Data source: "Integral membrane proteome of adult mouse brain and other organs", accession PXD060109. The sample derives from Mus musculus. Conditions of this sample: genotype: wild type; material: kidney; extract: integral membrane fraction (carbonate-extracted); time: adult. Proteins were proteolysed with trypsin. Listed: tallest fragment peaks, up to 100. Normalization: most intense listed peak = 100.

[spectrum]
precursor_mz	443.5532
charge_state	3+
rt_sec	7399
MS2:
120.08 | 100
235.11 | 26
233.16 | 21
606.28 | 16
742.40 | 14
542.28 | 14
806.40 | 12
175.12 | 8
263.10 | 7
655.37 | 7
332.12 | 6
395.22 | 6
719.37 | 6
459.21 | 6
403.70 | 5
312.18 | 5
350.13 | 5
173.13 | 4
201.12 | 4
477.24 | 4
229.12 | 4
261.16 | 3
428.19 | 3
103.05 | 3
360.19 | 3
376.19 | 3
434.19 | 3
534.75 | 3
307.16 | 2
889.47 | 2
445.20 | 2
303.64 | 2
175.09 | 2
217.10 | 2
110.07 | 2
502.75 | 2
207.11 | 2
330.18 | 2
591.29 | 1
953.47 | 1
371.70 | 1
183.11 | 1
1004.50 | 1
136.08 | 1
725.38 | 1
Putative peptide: FLDFSLFM[+15.9949]HR
Estimated confidence: almost certain, 99%
Elemental formula: C63H89N15O15S
Precursor error: -0.4 ppm
Intensity explained: 94%
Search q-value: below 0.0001
Protein: Monocarboxylate transporter 2 (Slc16a7, O70451)
Taxon: Mus musculus
Precursor neutral mass: 1327.638 Da
Order taken from the database: none
Assigned peaks: 175.12 = y1, 312.18 = y2, 459.21 = y3, 606.28 = y4, 303.64 = y4++, 719.37 = y5, 360.19 = y5++, 806.40 = y6, 403.70 = y6++, 953.47 = y7, 477.24 = y7++, 534.75 = y8++, 591.29 = y9++, 261.16 = b2, 376.19 = b3, 395.22 = y3-CH4SO, 542.28 = y4-CH4SO, 655.37 = y5-CH4SO, 742.40 = y6-CH4SO, 371.70 = y6-CH4SO++, 889.47 = y7-CH4SO, 1004.50 = y8-CH4SO, 502.75 = y8-CH4SO++, 233.16 = a2, 173.13 = SL-CO internal, 183.11 = SL-H2O internal, 201.12 = SL internal, 207.11 = FS-CO internal, 217.10 = FS-H2O internal, 229.12 = LD internal, 235.11 = FS internal, 263.10 = DF internal, 332.12 = DFS-H2O internal, 350.13 = DFS internal, 110.07 = imm(H), 120.08 = imm(F)